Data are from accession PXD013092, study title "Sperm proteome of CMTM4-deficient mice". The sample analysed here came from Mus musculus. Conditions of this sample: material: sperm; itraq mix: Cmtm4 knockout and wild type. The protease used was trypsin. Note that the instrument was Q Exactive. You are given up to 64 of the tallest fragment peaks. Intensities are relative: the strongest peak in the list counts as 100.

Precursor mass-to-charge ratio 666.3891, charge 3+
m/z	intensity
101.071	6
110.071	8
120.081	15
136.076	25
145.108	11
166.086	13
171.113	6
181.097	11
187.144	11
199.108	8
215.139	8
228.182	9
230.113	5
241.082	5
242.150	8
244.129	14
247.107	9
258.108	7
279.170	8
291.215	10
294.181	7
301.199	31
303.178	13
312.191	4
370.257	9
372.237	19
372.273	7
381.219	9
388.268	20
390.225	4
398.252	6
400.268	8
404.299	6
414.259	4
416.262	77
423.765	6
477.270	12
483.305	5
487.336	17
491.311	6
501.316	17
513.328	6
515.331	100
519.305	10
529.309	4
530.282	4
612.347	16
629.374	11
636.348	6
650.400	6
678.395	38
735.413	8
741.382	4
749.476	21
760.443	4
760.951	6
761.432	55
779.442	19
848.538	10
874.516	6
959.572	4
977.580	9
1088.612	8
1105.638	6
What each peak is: 101.071 -> immonium Q, 120.081 -> immonium F, 136.076 -> immonium Y, 145.108 -> whole tag, 166.086 -> y_1, 171.113 -> int. PT-28, 181.097 -> int. PT-18, 187.144 -> int. TL-28, 199.108 -> int. PT, 215.139 -> int. TL, 230.113 -> int. QE-28, 242.150 -> int. LQ, 258.108 -> int. QE, 279.170 -> y_2, 294.181 -> int. PTL-18, 303.178 -> b_2, 312.191 -> int. PTL, 370.257 -> int. K[iTRAQ4plex]P, 372.273 -> int. VK[iTRAQ4plex], 388.268 -> a_3, 398.252 -> b_3-18, 416.262 -> b_3, 477.270 -> y_4, 483.305 -> int. EVK[iTRAQ4plex]-18, 487.336 -> a_4, 501.316 -> int. EVK[iTRAQ4plex], 515.331 -> b_4, 629.374 -> int. QEVK[iTRAQ4plex], 650.400 -> a_5, 678.395 -> b_5, 760.951 -> b_11^2, 761.432 -> b_6-18, 779.442 -> b_6, 848.538 -> y_6, 874.516 -> b_7-18, 959.572 -> y_7-18, 977.580 -> y_7, 1088.612 -> y_8-17, 1105.638 -> y_8
Likeliest peptide: [iTRAQ4plex]-GTLVYTLQEVK[iTRAQ4plex]PTLF (0.99)
Mods: an iTRAQ 4-plex tag on the N-terminus and an iTRAQ 4-plex tag on K11; Elemental formula: C89[13C]6H153N19[15N]2O25; Monoisotopic mass: 1996.1488 Da; Precursor error: -1.7 ppm; Bonds covered: 11 of 14; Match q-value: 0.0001; Cleavage: one end was not made by the enzyme; Order taken from the database: G1-T2, V10-K11, P12-T13